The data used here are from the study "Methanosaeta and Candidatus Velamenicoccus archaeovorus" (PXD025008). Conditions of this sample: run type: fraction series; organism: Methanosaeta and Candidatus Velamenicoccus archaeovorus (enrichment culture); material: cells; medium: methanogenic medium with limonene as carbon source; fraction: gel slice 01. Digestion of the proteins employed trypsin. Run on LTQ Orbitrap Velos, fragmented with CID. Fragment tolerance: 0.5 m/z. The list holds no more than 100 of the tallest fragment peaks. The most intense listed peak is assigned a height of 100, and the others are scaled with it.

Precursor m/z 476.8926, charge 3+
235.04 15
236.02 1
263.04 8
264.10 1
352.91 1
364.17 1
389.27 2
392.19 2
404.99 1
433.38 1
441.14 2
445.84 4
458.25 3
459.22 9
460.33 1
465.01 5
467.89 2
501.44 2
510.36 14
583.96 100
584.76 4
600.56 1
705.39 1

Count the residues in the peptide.
11 residues in total.

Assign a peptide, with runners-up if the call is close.
  DFFEIEDKTER (almost certain)

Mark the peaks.
y9^2 583.96, a2 235.04, y8^2 510.36, b2 263.04, y7^2 445.84